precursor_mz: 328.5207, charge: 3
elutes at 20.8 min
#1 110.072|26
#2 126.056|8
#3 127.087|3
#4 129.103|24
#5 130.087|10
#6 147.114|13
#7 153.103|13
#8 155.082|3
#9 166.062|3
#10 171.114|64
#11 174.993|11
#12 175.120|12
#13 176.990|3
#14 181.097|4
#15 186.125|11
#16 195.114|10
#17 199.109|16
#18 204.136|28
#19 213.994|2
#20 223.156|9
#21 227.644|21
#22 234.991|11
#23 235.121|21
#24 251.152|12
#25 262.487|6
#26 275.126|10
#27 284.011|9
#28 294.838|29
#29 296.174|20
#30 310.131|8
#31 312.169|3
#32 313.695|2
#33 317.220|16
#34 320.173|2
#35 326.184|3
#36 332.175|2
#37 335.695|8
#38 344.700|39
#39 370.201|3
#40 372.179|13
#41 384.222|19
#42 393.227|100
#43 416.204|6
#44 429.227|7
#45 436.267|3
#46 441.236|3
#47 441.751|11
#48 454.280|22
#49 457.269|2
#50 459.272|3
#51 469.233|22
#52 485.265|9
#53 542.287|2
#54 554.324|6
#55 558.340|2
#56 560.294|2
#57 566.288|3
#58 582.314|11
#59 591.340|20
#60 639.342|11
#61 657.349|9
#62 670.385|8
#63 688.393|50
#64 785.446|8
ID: TPPPHHIGK
Est. probability: 99%
Modifications: none
Elemental formula: C45H70N14O11
Monoisotopic mass: 982.5348 Da
Share of listed intensity explained: 80%
Backbone bonds with an ion: 8 of 8
Protein: NADH dehydrogenase [ubiquinone] iron-sulfur protein 5 (NDUFS5, O43920)
Location: 93-101
Taxon: Homo sapiens
Residues whose order the peaks leave open: none
Annotation: y_1 = 147.11 | y_2 = 204.14 | y_3 = 317.22 | y_4 = 454.28 | y_4++ = 227.64 | y_5 = 591.34 | y_5++ = 296.17 | y_6 = 688.39 | y_6++ = 344.70 | y_7 = 785.45 | y_7++ = 393.23 | y_7+++ = 262.49 | y_8++ = 441.75 | y_8+++ = 294.84 | b_2 = 199.11 | y_1-H2O = 129.10 | y_1-NH3 = 130.09 | y_2-H2O = 186.13 | y_4-H2O = 436.27 | b_2-H2O = 181.10 | a_2 = 171.11 | internal PP = 195.11 | internal HI-CO = 223.16 | internal PH = 235.12 | internal HI = 251.15 | internal HH = 275.13 | internal PPH = 332.18 | internal PHH = 372.18 | internal PPPH = 429.23 | internal PPHH = 469.23 | internal PHHI = 485.27 | internal PHHIG = 542.29 | internal PPPHH = 566.29 | internal PPHHI = 582.31 | internal PPHHIG = 639.34 | imm H = 110.07

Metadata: The sample material stems from Homo sapiens. Fragmented using HCD.